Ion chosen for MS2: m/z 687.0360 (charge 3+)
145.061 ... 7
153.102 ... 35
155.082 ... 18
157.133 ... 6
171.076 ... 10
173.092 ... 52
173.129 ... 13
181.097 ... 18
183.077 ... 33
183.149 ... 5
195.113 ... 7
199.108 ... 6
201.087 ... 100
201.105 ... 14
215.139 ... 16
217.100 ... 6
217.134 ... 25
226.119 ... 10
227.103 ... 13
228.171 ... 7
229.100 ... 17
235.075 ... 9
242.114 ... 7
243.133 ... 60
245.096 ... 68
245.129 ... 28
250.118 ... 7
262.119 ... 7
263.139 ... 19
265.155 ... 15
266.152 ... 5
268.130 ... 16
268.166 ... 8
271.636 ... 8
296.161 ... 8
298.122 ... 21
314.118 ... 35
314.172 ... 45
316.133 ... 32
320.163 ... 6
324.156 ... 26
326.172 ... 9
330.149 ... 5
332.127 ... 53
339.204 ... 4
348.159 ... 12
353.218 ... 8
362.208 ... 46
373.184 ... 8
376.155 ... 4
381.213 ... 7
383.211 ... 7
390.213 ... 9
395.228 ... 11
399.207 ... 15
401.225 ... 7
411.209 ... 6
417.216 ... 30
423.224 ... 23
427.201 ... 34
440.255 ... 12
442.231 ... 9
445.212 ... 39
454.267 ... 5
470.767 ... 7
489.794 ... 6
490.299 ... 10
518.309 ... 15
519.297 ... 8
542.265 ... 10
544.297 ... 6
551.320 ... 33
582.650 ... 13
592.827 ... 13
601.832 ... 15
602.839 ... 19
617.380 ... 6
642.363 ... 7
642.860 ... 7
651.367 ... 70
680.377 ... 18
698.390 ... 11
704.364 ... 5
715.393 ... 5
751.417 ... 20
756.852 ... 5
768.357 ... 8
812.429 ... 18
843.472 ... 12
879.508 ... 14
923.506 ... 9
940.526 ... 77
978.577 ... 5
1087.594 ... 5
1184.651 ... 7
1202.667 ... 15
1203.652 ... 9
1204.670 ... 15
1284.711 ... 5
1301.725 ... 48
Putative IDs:
  EAIPM[+15.9949]SIPPEVKFNKPFV, 0.99
Theoretical neutral mass: 2058.0860 Da | Mass error: +0.1 ppm | Share of listed intensity explained: 48% | Bond coverage: 10 of 17 | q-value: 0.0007 | From protein: Alpha-1-antitrypsin (SERPINA1, P01009) | Protein positions: 378-395 | Measured neutral mass: 2058.086 Da
Fragment matches: [(173.092, "a2"), (183.077, "b2-H2O"), (201.087, "b2"), (265.155, "y2"), (296.161, "b3-H2O"), (314.118, "int PM[+15.9949]S-H2O"), (314.172, "b3"), (324.156, "int PPE"), (326.172, "int PEV"), (330.149, "int M[+15.9949]SI-H2O"), (332.127, "int PM[+15.9949]S"), (348.159, "int M[+15.9949]SI"), (362.208, "y3"), (390.213, "int KFN"), (395.228, "int SIPP"), (423.224, "int PPEV"), (440.255, "y7++"), (445.212, "int IPM[+15.9949]S"), (454.267, "int PEVK"), (489.794, "y8++"), (490.299, "y4"), (518.309, "int KFNK"), (542.265, "int PM[+15.9949]SIP"), (551.320, "int PPEVK"), (582.650, "y15+++"), (602.839, "y10++"), (642.363, "y11-H2O++"), (642.860, "y11-NH3++"), (651.367, "y11++"), (698.390, "int PPEVKF"), (751.417, "y6"), (879.508, "y7"), (978.577, "y8"), (1204.670, "y10"), (1284.711, "y11-NH3"), (1301.725, "y11")]

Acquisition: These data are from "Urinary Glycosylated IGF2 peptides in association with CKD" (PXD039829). Sample origin: Homo sapiens. Experimental condition: material: urine; method: CE-MS/MS, Orbitrap Velos, positive mode, HCD. Data were acquired on peptides that had not been treated with a protease.